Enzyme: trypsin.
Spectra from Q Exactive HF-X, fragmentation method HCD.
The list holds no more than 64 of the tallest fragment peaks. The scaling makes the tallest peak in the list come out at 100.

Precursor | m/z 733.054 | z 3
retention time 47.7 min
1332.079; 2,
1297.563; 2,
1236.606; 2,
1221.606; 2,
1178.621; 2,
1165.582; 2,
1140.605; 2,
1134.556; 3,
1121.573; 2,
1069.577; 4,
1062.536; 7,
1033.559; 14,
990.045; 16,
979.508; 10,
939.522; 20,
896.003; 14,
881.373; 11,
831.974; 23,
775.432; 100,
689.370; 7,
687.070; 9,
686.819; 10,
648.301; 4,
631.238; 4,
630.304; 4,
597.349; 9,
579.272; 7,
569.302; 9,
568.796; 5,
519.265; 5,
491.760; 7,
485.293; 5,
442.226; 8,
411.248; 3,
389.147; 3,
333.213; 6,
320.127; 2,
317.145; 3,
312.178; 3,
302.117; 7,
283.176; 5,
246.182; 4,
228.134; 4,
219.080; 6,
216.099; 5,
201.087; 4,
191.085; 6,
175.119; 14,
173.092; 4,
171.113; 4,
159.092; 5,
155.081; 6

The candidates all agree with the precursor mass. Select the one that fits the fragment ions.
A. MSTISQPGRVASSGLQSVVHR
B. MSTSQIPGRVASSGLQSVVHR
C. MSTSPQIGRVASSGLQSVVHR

B: MSTSQIPGRVASSGLQSVVHR. Count the b and y ions that match: 13 for A, 15 for B and 12 for C.

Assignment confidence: 0.99
Identified fragments:
155.08,int PG
171.11,int VA
175.12,y1
191.09,a2
216.10,int SQ
219.08,b2
302.12,b3-H2O
312.18,y2
317.15,int TSQ
320.13,b3
389.15,b4-H2O
411.25,y3
597.35,y5
648.30,b6
775.43,y15 2+
831.97,y16 2+
896.00,y17 2+
939.52,y18 2+
990.05,y19 2+
1033.56,y20 2+
1069.58,y10
1140.61,y11